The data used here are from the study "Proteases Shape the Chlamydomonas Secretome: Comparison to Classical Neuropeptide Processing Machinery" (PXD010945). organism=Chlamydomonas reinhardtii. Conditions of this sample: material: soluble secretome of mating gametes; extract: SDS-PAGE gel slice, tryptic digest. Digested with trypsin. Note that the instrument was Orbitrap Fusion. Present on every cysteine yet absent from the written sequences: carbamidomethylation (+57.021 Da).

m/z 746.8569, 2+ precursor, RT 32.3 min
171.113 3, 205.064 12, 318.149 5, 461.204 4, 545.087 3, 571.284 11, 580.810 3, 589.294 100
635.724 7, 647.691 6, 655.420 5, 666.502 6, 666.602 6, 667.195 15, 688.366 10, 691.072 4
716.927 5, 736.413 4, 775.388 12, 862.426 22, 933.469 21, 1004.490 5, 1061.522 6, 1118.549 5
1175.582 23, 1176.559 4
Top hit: IGM(ox)GGGAASSVPSGSNK (99%)
Modified residues: oxidation on M3
Molecular formula: C59H101N19O24S
Monoisotopic mass: 1491.6988 Da
Cleavages seen: 10 of 16
Organism: Chlamydomonas reinhardtii
Neutral mass: 1491.699 Da
Residues the ladder does not order: I1-G2, P12-K17
Annotated peaks:
171.113 3 (b2), 205.064 12 (GM(ox) internal), 318.149 5 (b3), 461.204 4 (unassigned), 545.087 3 (unassigned), 571.284 11 (y6-H2O), 580.810 3 (unassigned), 589.294 100 (y6)
635.724 7 (unassigned), 647.691 6 (unassigned), 655.420 5 (unassigned), 666.502 6 (unassigned), 666.602 6 (unassigned), 667.195 15 (unassigned), 688.366 10 (y7), 691.072 4 (unassigned)
716.927 5 (unassigned), 736.413 4 (unassigned), 775.388 12 (y8), 862.426 22 (y9), 933.469 21 (y10), 1004.490 5 (y11), 1061.522 6 (y12), 1118.549 5 (y13)
1175.582 23 (y14), 1176.559 4 (unassigned)